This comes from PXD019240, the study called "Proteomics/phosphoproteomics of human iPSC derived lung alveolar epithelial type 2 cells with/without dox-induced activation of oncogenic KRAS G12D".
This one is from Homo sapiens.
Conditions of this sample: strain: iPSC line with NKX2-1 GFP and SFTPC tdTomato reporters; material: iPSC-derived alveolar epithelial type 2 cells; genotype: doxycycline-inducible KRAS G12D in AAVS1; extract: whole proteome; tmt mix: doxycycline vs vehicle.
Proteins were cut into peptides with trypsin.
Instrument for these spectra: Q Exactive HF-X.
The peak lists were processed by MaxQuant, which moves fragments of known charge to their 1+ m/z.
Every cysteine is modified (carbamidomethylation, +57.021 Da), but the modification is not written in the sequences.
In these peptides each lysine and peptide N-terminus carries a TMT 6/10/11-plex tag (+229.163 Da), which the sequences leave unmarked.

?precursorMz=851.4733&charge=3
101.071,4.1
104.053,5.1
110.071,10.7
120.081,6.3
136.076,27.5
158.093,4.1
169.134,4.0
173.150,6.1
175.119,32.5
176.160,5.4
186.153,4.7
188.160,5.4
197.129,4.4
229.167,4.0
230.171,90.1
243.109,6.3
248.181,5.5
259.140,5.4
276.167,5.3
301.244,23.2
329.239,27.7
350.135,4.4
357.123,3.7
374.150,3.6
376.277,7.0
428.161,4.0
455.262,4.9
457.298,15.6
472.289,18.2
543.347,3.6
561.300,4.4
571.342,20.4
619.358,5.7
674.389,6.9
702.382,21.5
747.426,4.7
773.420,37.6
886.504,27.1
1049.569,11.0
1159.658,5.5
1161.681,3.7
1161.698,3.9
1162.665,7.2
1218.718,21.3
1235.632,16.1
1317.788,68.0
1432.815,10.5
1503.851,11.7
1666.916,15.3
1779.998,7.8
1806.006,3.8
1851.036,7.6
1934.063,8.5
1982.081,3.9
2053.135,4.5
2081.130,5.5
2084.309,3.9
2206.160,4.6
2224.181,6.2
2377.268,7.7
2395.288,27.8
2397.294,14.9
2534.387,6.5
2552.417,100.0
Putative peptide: VQNMALYADVGGKQFPVTR - 99%
Formula: C109[13C]8H188N28[15N]2O31S
Calculated monoisotopic mass: 2551.3987 Da
Precursor error: -0.2 ppm
Share of listed intensity explained: 84%
Taxon: Homo sapiens
Precursor neutral mass: 2551.398 Da
Ion assignments: 101.071 imm. Q; 104.053 imm. M; 120.081 imm. F; 136.076 imm. Y; 158.093 y1-NH3+; 169.134 internal PV-CO; 175.119 y1+; 197.129 internal PV; 230.171 cleaved tag; 243.109 internal QN; 259.140 y2-NH3+; 276.167 y2+; 301.244 a1+; 329.239 b1+; 350.135 internal YAD; 374.150 internal QNM; 455.262 y4-NH3+; 457.298 b2+; 472.289 y4+; 543.347 a3+; 571.342 b3+; 619.358 y5+; 674.389 a4+; 702.382 b4+; 773.420 b5+; 886.504 b6+; 1049.569 b7+; 1161.698 y8+; 1218.718 y9+; 1235.632 b9+; 1317.788 y10+; 1432.815 y11+; 1503.851 y12+; 1666.916 y13+; 1779.998 y14+; 1806.006 b13+; 1851.036 y15+; 1934.063 b14+; 1982.081 y16+; 2053.135 a15+; 2081.130 b15+; 2206.160 y18-H2O+; 2224.181 y18+; 2552.417 parent+